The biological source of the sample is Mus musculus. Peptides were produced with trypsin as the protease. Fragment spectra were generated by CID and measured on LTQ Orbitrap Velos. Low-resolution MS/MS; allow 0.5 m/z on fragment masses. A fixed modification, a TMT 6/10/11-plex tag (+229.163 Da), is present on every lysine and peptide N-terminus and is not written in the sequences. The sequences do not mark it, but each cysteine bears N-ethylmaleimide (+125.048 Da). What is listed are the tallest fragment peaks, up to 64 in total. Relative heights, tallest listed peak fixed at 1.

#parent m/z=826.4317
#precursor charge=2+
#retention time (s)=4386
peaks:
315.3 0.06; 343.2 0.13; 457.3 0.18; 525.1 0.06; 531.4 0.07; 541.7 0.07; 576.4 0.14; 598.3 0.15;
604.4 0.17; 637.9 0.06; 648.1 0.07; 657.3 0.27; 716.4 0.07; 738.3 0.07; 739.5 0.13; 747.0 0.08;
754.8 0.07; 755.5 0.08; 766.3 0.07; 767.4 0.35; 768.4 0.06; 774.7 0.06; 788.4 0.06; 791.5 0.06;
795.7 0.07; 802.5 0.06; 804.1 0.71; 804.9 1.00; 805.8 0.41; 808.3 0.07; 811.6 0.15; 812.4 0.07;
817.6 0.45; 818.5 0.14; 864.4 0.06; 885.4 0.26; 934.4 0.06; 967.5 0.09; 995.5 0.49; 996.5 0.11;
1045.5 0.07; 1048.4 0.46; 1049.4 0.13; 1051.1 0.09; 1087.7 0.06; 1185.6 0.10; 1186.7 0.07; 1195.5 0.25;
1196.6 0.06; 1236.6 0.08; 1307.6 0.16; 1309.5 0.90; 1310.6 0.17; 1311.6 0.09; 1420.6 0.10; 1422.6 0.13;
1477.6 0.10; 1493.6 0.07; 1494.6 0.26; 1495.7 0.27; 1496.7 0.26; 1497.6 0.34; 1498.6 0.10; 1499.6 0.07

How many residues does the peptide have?
It contains 12 residues.

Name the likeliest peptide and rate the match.
1) INFYCPGSALGR - 99%

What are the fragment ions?
315.3 (a1); 343.2 (b1); 457.3 (b2); 576.4 (a3); 598.3 (y10^2); 604.4 (b3); 657.3 (y7); 767.4 (b4); 768.4 (b4+i); 817.6 (precursor-18^2); 885.4 (y8); 967.5 (a5); 995.5 (b5); 996.5 (b5+i); 1048.4 (y9); 1049.4 (y9+i); 1195.5 (y10); 1196.6 (y10+i); 1236.6 (b8); 1307.6 (b9); 1309.5 (y11); 1310.6 (y11+i); 1420.6 (b10); 1477.6 (b11)

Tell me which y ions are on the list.
y7, y8, y9, y10 and y11.

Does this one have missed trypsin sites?
Missed cleavages: none.

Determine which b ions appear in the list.
b1, b2, b3, b4, b5, b8, b9, b10 and b11.